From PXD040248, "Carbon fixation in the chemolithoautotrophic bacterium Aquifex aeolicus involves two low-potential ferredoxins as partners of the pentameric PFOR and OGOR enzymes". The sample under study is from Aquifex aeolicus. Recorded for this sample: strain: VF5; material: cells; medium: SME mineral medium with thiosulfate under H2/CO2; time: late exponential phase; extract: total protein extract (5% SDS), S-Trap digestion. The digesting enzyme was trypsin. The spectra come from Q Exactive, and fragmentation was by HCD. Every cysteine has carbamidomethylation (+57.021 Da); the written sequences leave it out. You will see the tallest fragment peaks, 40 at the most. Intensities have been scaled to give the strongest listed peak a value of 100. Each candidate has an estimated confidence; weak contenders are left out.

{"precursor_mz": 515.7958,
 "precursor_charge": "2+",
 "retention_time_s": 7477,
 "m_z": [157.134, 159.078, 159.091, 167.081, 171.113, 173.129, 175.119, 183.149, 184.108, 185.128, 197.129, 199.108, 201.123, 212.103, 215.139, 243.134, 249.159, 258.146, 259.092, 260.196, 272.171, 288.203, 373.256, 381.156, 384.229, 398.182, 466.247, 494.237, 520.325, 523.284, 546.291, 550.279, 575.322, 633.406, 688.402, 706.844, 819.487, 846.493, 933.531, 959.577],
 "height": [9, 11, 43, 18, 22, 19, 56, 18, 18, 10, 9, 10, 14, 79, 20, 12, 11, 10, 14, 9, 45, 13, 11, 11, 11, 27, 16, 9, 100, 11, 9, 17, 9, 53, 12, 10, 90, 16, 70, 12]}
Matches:
#1 PNWIFVVR, 99%
PTMs: none
Cleavage: one end was not made by the enzyme
Order not shown by the fragments: none
Explained peaks: 175.119 y1, 373.256 y3, 520.325 y4, 633.406 y5, 819.487 y6, 933.531 y7, 212.103 b2, 398.182 b3, 381.156 b3-NH3, 494.237 b4-NH3, 184.108 a2, 159.091 immonium W